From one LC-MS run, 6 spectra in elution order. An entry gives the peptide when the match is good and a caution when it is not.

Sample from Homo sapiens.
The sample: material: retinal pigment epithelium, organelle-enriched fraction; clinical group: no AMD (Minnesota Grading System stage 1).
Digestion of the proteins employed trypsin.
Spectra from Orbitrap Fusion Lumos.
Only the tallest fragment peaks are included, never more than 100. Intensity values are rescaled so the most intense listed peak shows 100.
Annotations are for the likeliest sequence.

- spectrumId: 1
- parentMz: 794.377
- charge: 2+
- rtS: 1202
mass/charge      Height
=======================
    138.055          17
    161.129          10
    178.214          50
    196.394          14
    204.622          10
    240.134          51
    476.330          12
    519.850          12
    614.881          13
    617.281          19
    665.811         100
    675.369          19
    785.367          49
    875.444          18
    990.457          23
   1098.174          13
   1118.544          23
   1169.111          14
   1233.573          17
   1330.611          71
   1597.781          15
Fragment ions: 675.369 (y6+), 875.444 (y8+ +AE), 990.457 (y9+ +D), 1118.544 (y10+ +Q), 1233.573 (y11+ +D), 617.281 (y11++), 1330.611 (y12+ +P), 665.811 (y12++), 240.134 (b2-H2O+), 785.367 (parent-H2O++)
Best match: EKPDQDAEGKAE(me)EK - 15%; or EKPDQDAEGKAEE(me)K - 15%; or EKPDQDAEGKAEEK(me) - 5%

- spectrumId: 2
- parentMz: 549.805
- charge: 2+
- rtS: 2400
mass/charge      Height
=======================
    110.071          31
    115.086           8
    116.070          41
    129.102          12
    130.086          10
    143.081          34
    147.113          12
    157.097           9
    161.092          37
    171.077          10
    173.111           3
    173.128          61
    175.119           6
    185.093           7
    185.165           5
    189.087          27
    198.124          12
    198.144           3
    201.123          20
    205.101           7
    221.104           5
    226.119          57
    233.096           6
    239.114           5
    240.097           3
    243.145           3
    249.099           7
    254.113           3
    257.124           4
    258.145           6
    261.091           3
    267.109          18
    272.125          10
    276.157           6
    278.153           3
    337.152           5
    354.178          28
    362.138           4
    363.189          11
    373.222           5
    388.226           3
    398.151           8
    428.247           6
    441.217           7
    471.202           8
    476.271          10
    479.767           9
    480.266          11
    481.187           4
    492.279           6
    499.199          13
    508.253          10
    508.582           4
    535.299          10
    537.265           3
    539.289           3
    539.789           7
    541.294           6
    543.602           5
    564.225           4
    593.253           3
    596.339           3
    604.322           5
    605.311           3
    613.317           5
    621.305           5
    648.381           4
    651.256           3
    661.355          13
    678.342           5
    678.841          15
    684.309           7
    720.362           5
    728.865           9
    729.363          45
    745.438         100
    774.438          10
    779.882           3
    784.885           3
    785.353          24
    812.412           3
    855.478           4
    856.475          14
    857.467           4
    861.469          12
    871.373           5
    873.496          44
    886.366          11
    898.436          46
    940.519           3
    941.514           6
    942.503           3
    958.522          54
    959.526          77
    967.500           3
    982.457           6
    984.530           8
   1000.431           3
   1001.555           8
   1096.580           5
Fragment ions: 175.119 (y1+ +R), 535.299 (y4+ +FVN), 648.381 (y5+ +I), 745.438 (y6+ +P), 373.222 (y6++), 873.496 (y7+ +Q), 1001.555 (y8+ +Q), 226.119 (b2+ +PQ), 354.178 (b3+ +Q), 856.475 (y7-NH3+), 984.530 (y8-NH3+), 337.152 (b3-NH3+), 198.124 (a2+), 541.294 (parent-NH3++)
Best match: PQQPIFVNR - 99%

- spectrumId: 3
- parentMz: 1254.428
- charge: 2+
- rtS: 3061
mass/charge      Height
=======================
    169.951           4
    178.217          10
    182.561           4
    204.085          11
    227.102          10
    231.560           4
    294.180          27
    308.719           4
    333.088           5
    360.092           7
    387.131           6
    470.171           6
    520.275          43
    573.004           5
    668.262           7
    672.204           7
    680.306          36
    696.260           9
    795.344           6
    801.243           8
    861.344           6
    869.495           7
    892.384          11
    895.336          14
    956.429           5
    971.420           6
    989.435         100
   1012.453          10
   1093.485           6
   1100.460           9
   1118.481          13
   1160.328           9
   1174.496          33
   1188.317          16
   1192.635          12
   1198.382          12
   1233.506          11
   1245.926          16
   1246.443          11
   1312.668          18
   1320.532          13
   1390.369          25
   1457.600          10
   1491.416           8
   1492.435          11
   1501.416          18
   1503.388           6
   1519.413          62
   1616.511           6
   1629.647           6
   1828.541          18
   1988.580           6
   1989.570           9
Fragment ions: 294.180 (y2+ +FK), 520.275 (y4+ +PE), 680.306 (y5+ +C(cam)), 892.384 (y7+ +PD), 989.435 (y8+ +P), 1118.481 (y9+ +E), 1233.506 (y10+ +D), 1320.532 (y11+ +S), 1457.600 (y12+ +H), 1629.647 (y14+ +GD), 895.336 (y15++ +C(cam)), 1188.317 (b10+), 1390.369 (b12+ +SD), 1519.413 (b13+ +E), 1828.541 (b16+ +PPD), 1988.580 (b17+ +C(cam)), 971.420 (y8-H2O+), 1100.460 (y9-H2O+), 1501.416 (b13-H2O+), 1160.328 (a10+), 1491.416 (a13+), 1245.926 (parent-NH3++), 227.102 (internal EP), 333.088 (internal DC(cam)G), 387.131 (internal C(cam)PE), 470.171 (internal PPDC(cam)), 696.260 (internal PPDC(cam)PE), 1989.570 (b17+ 13C)
Best match: C(pyrocam)DTEDDC(cam)GDHSDEPPDC(cam)PEFK - 70%

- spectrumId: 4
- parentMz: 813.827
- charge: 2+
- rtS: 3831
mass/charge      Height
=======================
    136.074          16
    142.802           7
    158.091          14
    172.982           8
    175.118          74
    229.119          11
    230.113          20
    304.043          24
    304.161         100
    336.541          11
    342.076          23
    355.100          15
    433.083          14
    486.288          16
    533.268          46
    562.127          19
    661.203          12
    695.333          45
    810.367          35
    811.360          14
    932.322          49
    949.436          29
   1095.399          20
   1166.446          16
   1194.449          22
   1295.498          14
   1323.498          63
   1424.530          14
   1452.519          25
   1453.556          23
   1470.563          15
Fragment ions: 175.118 (y1+ +R), 304.161 (y2+ +E), 695.333 (y5+ +YVE), 810.367 (y6+ +D), 533.268 (y8++ +VR), 304.043 (b2+ +C(pyrocam)C(cam)), 433.083 (b3+ +E), 562.127 (b4+ +E), 661.203 (b5+ +V), 932.322 (b7+ +RD), 1095.399 (b8+ +Y), 1194.449 (b9+ +V), 1323.498 (b10+ +E), 1452.519 (b11+ +E), 158.091 (y1-NH3+), 949.436 (y7-NH3+), 1295.498 (a10+), 229.119 (internal EV), 136.074 (imm Y)
Best match: C(pyrocam)C(cam)EEVRDYVEER - 90%

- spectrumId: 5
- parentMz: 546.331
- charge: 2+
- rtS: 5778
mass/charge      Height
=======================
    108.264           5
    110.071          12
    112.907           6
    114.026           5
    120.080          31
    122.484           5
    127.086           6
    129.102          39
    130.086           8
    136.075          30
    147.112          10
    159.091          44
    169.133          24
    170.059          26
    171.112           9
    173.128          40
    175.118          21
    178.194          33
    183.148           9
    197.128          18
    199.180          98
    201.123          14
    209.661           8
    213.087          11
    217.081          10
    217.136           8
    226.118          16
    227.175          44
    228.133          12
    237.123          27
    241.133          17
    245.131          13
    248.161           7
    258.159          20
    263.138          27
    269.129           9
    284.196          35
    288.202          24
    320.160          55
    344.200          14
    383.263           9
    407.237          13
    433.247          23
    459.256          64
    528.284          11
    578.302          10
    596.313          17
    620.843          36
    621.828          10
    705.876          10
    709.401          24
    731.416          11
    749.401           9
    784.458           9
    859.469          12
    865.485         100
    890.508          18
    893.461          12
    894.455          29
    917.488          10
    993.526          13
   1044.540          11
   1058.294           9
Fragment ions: 147.112 (y1+ +K), 248.161 (y2+ +T), 459.256 (y4+ +PN), 596.313 (y5+ +H), 709.401 (y6+ +L), 865.485 (y8+ +GV), 433.247 (y8++), 227.175 (b2+ +LL), 284.196 (b3+ +G), 383.263 (b4+ +V), 129.102 (y1-H2O+), 130.086 (y1-NH3+), 578.302 (y5-H2O+), 199.180 (a2+), 407.237 (internal GVLH), 110.071 (imm H)
Best match: LLGVLHPNTK - 99%

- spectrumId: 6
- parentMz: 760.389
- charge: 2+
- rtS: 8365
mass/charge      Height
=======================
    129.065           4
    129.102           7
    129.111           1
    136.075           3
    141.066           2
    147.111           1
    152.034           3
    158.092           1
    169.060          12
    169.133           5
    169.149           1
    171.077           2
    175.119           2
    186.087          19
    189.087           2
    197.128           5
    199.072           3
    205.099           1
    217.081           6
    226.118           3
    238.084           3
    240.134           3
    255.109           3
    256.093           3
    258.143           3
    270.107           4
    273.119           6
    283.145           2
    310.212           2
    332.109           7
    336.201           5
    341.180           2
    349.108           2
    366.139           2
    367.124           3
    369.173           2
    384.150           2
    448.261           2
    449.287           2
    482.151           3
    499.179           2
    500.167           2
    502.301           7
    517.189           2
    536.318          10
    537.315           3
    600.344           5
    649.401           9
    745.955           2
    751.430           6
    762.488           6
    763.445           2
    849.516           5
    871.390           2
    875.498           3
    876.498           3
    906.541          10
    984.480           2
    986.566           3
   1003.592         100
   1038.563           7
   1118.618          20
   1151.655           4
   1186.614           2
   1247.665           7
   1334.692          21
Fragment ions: 336.201 (y2+ +FR(me)), 449.287 (y3+ +L), 536.318 (y4+ +S), 649.401 (y5+ +L), 762.488 (y6+ +L), 849.516 (y7+ +S), 906.541 (y8+ +G), 1003.592 (y9+ +P), 502.301 (y9++), 1118.618 (y10+ +D), 1247.665 (y11+ +E), 1334.692 (y12+ +S), 186.087 (b2+ +GQ), 273.119 (b3+ +S), 517.189 (b5+ +ED), 986.566 (y9-NH3+), 169.060 (b2-NH3+), 255.109 (b3-H2O+), 256.093 (b3-NH3+), 384.150 (b4-H2O+), 499.179 (b5-H2O+), 500.167 (b5-NH3+), 158.092 (a2+), 189.087 (internal SE-CO), 199.072 (internal SE-H2O), 217.081 (internal SE), 240.134 (internal GSL-H2O), 258.143 (internal GSL), 270.107 (internal DPG), 332.109 (internal SED)
Best match: GQSEDPGSLLSLFR(me) - 35%